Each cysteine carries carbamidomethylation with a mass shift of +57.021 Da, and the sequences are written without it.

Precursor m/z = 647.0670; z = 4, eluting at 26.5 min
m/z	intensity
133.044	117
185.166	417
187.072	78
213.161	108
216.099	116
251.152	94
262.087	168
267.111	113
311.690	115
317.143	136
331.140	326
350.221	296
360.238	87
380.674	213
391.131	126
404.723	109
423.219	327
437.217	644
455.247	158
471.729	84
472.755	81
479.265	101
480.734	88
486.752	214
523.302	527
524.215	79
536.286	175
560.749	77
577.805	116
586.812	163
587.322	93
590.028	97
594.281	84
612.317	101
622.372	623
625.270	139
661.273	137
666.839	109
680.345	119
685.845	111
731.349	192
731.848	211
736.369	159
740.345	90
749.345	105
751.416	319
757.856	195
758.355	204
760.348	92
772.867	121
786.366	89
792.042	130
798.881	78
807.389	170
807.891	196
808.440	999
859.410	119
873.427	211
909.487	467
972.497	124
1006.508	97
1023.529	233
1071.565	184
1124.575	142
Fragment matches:
immonium C(cam) 133.04
a2 185.17
EG internal 187.07
b2 213.16
TN internal 216.10
LH internal 251.15
TC internal 262.09
HE internal 267.11
y5++ 311.69
b3 350.22
y3 360.24
TCE internal 391.13
y7++ 404.72
b8++ 437.22
y8++ 455.25
b4 479.27
b9++ 486.75
y4 523.30
b10++ 536.29
b11-H2O++ 577.81
b11++ 586.81
y5 622.37
b13++ 731.35
b13++ isotope 731.85
b7 736.37
y13-NH3++ 749.35
y6 751.42
y13++ 757.86
y13++ isotope 758.36
b14-H2O++ 772.87
y14-NH3++ 798.88
y14++ 807.39
y14++ isotope 807.89
y7 808.44
b8 873.43
y8 909.49
b9 972.50
y9-NH3 1006.51
y9 1023.53
b10 1071.57
y10 1124.58
Proposed peptide: VLHEAEGHVVTCETNTGEVYRGK (0.99)
Mods: only the fixed ones
Molecular formula: C109H173N33O38S
Monoisotopic mass: 2584.2340 Da
Precursor mass error: +1.9 ppm
Backbone bonds with an ion: 16 of 22
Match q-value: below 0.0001

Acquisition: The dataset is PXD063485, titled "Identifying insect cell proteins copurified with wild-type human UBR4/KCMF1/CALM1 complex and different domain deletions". The origin of the sample is Trichoplusia ni. Experimental condition: strain: High Five cells; material: purified recombinant human UBR4/KCMF1/CALM1 complex with copurified insect proteins; extract: HisTrap affinity and size-exclusion purification. Peptides were produced with trypsin as the protease. For these measurements the instrument was Orbitrap Exploris 480 and fragmentation was done by HCD.